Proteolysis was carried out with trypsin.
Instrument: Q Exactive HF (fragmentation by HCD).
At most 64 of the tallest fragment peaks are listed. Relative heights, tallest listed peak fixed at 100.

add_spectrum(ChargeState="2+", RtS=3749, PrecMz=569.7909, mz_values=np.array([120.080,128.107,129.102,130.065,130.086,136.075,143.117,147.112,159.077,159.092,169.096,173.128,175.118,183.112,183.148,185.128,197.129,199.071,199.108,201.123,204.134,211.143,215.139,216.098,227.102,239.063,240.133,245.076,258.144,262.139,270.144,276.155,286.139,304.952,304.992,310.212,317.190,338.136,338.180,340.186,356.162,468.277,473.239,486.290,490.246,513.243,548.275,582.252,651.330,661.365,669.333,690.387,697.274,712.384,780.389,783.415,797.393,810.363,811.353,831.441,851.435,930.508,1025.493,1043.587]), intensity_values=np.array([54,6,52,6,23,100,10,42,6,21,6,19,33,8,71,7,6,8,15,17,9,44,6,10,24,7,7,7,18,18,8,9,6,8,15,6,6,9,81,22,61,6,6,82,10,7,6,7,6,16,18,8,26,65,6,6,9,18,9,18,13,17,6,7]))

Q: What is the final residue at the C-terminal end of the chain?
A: That is lysine (K).

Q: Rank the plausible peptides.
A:
#1 (-17.03)-QLMAPEPLEK, confident

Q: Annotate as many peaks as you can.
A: 147.112 [y1], 276.155 [y2], 486.290 [y4], 712.384 [y6], 783.415 [y7], 356.162 [b3], 129.102 [y1-H2O], 130.086 [y1-NH3], 258.144 [y2-H2O], 468.277 [y4-H2O], 197.129 [a2], 340.186 [int EPL]

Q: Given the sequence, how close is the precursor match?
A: The calculated m/z is 569.7943, so the error is -5.9 ppm.

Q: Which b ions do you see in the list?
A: b3.

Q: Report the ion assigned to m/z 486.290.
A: m/z 486.290 is identified as y4, representing the last 4 residues (PLEK), charge 1+.